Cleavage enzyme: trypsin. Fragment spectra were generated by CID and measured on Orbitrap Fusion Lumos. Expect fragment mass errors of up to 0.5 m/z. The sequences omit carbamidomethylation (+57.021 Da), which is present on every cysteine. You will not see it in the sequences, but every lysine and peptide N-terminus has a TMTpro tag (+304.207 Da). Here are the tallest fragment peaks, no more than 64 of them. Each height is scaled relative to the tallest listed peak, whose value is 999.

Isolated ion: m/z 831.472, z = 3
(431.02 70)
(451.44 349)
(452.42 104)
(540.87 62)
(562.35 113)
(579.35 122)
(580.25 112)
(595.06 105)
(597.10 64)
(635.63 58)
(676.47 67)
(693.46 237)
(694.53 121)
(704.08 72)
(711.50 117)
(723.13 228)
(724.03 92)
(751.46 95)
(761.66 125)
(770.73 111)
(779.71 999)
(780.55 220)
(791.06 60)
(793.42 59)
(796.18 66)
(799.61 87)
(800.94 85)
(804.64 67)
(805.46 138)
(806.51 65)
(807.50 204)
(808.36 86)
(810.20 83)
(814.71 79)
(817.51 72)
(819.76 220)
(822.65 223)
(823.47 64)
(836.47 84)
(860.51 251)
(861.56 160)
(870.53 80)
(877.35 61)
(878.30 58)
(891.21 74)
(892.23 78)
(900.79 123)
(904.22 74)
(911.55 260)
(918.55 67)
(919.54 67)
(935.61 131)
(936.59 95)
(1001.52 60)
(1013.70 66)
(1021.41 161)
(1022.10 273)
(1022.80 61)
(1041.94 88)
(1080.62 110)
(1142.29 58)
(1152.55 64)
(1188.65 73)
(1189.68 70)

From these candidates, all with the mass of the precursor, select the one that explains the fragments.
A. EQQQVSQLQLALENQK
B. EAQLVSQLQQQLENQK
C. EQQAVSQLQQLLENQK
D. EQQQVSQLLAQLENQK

C

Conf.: 0.99
What each peak is: 451.44 y(1), 452.42 y(1) M+1, 562.35 b(2), 579.35 y(2), 595.06 b(8)²⁺, 676.47 y(3)-NH3, 693.46 y(3), 694.53 y(3) M+1, 723.13 b(10)²⁺, 779.71 b(11)²⁺, 805.46 y(4)-NH3, 806.51 y(4)-NH3 M+1, 822.65 y(4), 823.47 y(4) M+1, 836.47 b(12)²⁺, 860.51 b(5), 861.56 b(5) M+1, 900.79 b(13)²⁺, 918.55 y(5)-NH3, 919.54 a(6), 935.61 y(5), 936.59 y(5) M+1, 1188.65 b(8)